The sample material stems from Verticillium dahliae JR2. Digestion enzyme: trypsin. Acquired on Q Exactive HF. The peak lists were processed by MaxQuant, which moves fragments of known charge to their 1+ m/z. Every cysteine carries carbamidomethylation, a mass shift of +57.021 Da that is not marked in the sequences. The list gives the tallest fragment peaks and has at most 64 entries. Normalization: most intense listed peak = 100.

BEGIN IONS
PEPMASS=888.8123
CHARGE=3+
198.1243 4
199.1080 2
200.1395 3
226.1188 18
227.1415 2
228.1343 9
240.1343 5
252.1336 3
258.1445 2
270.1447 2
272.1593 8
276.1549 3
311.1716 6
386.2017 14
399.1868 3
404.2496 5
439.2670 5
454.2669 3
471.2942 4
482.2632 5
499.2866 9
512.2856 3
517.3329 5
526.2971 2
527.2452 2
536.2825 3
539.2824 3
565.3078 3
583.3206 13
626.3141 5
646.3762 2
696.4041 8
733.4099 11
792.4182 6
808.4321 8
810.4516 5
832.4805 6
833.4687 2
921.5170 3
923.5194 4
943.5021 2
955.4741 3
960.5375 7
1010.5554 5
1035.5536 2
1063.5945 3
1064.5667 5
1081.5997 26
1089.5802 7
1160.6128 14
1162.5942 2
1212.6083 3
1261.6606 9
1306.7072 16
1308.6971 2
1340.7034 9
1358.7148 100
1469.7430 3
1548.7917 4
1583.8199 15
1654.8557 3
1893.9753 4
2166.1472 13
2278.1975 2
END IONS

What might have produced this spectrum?
SALNIGSKPAAAPQPTAEQVSELKEK
Match probability: 99%

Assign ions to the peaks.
{"276.15": "y2", "404.25": "y3", "517.33": "y4", "646.38": "y5", "733.41": "y6", "832.48": "y7", "960.54": "y8", "1089.58": "y9", "1160.61": "y10", "1261.66": "y11", "1358.71": "y12", "1583.82": "y14", "792.42": "y14++", "1654.86": "y15", "1893.98": "y18", "2166.15": "y21", "272.16": "b3", "386.20": "b4", "499.29": "b5", "1010.56": "b11", "1081.60": "b12", "1306.71": "b14", "258.14": "y2-H2O", "943.50": "y8-NH3", "536.28": "y9-H2O++", "1340.70": "y12-H2O", "1469.74": "y13-NH3", "482.26": "b5-NH3", "539.28": "b6-NH3", "626.31": "b7-NH3", "921.52": "b10-H2O", "1063.59": "b12-H2O", "1064.57": "b12-NH3", "471.29": "a5", "198.12": "PQ-CO internal", "199.11": "PT internal", "200.14": "LN-CO internal", "226.12": "PQ internal", "228.13": "LN internal", "240.13": "PAA internal", "252.13": "PTA-H2O internal", "270.14": "PTA internal", "311.17": "PAAA internal", "399.19": "PTAE internal", "527.25": "PTAEQ internal"}

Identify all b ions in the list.
b3, b4, b5, b11, b12 and b14.

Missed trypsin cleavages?
It contains 1, located after K24.